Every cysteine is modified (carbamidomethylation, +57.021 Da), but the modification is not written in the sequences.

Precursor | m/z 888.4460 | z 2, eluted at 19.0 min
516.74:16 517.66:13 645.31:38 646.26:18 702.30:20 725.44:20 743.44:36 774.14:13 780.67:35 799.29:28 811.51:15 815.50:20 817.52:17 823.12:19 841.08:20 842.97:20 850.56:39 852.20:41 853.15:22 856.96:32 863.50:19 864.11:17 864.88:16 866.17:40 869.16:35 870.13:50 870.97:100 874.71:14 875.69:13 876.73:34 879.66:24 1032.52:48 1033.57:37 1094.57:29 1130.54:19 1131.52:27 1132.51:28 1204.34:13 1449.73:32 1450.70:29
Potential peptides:
1) TPQPEEGATYEGIQKK, probability 0.90
PTMs: none; Matched intensity: 16%; Backbone bonds with an ion: 4 of 15; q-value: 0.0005; Protein match: Mitochondrial 10-formyltetrahydrofolate dehydrogenase (Aldh1l2, Q8K009); Taxon: Mus musculus
Annotated peaks:
702.30: y6
1094.57: y10
1449.73: y13
725.44: y13²⁺
815.50: b15²⁺
879.66: precursor-H2O²⁺
1450.70: y13 isotope

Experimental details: Sample species: Mus musculus. Conditions of this sample: material: pulmonary artery smooth muscle cells; treatment: hypoxia. The enzyme used for digestion was trypsin. The peptides were measured on Orbitrap Fusion ETD. Fragment m/z values are accurate only to about 0.5.